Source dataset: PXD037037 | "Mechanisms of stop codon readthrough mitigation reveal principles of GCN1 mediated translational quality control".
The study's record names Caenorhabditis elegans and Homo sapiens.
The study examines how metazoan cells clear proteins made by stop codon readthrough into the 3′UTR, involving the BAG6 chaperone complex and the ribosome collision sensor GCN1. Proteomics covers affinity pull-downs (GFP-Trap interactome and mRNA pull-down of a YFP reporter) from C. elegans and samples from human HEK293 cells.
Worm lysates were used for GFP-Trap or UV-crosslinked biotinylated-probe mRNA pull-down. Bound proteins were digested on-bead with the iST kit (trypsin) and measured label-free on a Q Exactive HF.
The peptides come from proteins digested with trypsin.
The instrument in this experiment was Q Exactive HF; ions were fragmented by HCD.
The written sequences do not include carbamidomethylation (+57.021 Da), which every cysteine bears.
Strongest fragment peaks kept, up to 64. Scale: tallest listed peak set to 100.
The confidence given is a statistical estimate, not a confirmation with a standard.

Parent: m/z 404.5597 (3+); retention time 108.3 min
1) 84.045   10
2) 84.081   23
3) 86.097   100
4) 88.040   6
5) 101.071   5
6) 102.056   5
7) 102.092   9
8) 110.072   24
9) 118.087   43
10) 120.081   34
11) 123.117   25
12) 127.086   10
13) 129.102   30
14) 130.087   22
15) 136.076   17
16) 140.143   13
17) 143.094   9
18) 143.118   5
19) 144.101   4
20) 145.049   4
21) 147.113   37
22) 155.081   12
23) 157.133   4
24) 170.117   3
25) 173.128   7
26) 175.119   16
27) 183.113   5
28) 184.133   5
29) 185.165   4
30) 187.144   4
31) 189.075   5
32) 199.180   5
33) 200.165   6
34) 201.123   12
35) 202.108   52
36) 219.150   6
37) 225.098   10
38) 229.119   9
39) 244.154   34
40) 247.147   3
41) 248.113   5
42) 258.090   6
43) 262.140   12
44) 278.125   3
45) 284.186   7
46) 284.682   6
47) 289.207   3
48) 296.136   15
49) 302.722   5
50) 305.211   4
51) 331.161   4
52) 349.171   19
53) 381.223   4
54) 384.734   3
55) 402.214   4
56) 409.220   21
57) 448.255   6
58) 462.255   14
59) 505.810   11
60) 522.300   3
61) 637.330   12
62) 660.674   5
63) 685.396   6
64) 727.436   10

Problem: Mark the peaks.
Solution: 84.08 [K-NH3 immonium]; 86.10 [L/I immonium]; 88.04 [D immonium]; 110.07 [H immonium]; 129.10 [y1-H2O]; 130.09 [y1-NH3]; 147.11 [y1]; 225.10 [b2]; 262.14 [y2]; 278.13 [b3-H2O]; 296.14 [b3]; 331.16 [y3-H2O]; 349.17 [y3]; 381.22 [a4]; 409.22 [b4]; 462.26 [y4]; 522.30 [b5]; 637.33 [b6]

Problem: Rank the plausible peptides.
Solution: HSALIDILSDK [0.99]

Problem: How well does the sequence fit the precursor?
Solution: We calculate m/z 404.5592, so the error is +1.3 ppm.

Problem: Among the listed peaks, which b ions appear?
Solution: b2, b3, b4, b5 and b6.